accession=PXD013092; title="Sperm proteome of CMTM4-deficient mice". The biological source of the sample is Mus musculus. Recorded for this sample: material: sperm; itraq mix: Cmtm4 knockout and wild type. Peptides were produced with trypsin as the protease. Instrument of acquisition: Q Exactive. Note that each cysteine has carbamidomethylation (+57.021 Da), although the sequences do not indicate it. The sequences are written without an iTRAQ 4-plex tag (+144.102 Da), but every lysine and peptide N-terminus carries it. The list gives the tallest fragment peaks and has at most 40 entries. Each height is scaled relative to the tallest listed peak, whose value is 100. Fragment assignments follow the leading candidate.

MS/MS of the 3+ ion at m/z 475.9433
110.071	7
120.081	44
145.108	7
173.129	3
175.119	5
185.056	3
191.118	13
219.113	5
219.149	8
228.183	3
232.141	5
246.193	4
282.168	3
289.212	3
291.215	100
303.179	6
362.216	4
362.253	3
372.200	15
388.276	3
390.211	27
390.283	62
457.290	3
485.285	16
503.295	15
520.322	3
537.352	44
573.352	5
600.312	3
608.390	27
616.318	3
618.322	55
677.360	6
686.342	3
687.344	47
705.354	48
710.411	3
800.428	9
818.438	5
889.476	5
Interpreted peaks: {"y(1) +K": 291.215, "y(2) +V": 390.283, "y(3) +F": 537.352, "y(4) +A": 608.390, "b(1) +S": 232.141, "b(2) +A": 303.179, "b(3) +S": 390.211, "b(4) +I": 503.295, "b(5) +D": 618.322, "b(6) +S": 705.354, "b(7) +L": 818.438, "b(8) +A": 889.476, "y(3)-NH3": 520.322, "b(3)-H2O": 372.200, "b(4)-H2O": 485.285, "b(5)-H2O": 600.312, "b(6)-H2O": 687.344, "b(7)-H2O": 800.428, "a(3)": 362.216, "a(6)": 677.360, "internal AF-CO": 191.118, "internal AF": 219.113, "imm F": 120.081, "cleaved tag": 145.108}
Rank 1: SASIDSLAFVK
Confidence in the match: secure
PTMs: only the fixed ones | Chemical formula: C59[13C]6H108N14[15N]2O19 | Theoretical neutral mass: 1424.8119 Da | Matched intensity: 90% | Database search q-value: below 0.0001 | From protein: Carnitine O-acetyltransferase (Crat, P47934) | Precursor neutral mass: 1424.808 Da | Order not shown by the fragments: none